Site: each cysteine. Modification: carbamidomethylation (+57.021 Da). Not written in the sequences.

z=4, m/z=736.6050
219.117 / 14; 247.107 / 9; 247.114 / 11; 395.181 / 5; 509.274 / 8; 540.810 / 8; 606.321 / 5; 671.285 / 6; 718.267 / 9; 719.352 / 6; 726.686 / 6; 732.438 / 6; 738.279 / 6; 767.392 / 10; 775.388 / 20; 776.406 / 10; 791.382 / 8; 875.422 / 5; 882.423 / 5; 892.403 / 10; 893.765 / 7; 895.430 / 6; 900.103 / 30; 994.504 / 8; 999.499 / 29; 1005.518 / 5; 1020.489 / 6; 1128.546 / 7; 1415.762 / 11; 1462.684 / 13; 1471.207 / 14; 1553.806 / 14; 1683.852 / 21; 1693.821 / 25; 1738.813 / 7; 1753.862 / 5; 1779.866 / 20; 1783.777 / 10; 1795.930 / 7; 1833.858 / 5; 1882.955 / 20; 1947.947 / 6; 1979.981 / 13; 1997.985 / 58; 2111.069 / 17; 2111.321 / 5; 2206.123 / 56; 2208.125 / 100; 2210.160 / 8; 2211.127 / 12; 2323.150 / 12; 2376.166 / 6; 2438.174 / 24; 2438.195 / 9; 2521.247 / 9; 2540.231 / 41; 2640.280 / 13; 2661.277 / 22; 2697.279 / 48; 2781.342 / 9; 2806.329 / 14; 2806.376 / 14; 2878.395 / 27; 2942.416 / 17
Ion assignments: 2208.13 -> y20 | 1997.99 -> y18 | 2697.28 -> y25 | 999.50 -> y18++ | 2438.17 -> y22 | 1882.96 -> y17 | 2111.07 -> y19 | 219.12 -> a2 | 1553.81 -> y14 | 1979.98 -> y18-H2O | 2640.28 -> y24 | 2323.15 -> y21 | 247.11 -> b2 | 767.39 -> y7 | 718.27 -> b7-H2O | 1795.93 -> y16 | 882.42 -> b9-CH4SO
Candidate: M[Oxidation]VGTTDDPIDSLEHHAEIAKDGSFTIK
Confidence: highly likely
Competing matches: -
Formula: C126H199N33O46S | Monoisotopic mass: 2942.3968 Da | Mass error: -2.0 ppm | Share of listed intensity explained: 41% | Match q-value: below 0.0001 | Order not shown by the fragments: M1-V2, L12-E13, H14-K20, D21-K27

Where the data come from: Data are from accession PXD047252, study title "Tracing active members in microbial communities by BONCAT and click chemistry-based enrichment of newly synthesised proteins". Organisms in this study: Saccharomyces cerevisiae and Escherichia coli str. K-12 substr. W3110. Recorded for this sample: extract: newly synthesised protein eluate (amino acid-blocked streptavidin beads). The sample was digested using trypsin. The peptides were measured on Bruker Daltonics timsTOF series.